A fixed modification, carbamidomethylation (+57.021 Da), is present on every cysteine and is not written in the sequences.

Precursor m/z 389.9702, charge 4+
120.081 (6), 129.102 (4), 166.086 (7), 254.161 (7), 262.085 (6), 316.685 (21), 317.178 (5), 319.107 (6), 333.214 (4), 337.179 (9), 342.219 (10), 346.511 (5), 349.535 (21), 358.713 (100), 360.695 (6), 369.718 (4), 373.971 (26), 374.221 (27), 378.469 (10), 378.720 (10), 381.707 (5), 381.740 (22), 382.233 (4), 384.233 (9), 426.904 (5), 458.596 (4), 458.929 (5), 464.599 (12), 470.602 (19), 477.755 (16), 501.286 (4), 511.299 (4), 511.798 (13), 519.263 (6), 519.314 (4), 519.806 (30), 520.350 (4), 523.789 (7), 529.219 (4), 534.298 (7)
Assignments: immonium F (120.081), y1 (166.086), b2 (254.161), b8+++ (346.511), prec-CH4SO++++ (373.971), prec-CH4SO++++ isotope (374.221), b10+++ (426.904), b11+++ (464.599), b4 (511.299), b8++ (519.263), y4 (520.350), y8++ (523.789)
Plausible peptides: {"RPEKLM[Oxidation]EHLKLF": "90%"}
Mods: oxidation on M6; Formula: C71H117N19O18S; Calculated monoisotopic mass: 1555.8545 Da; Error: -1.8 ppm; Share of listed intensity explained: 24%; Bonds covered: 5 of 11; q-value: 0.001; Precursor neutral mass: 1555.852 Da; Order not fixed by the main ion series: R1-P2, E3-K4, L5-H8, L9-K10

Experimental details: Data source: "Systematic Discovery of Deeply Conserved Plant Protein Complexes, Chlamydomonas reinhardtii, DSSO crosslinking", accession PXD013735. Taxon: Chlamydomonas reinhardtii. The sample: run type: fraction series; strain: UTEX 90; material: whole-cell native extract; treatment: DSSO crosslinking (0.5 mM, 1 hour); extract: size exclusion chromatography fraction of native extract; fraction: SEC fraction 6. Proteolysis was carried out with chymotrypsin. Measured on Orbitrap Fusion Lumos (CID).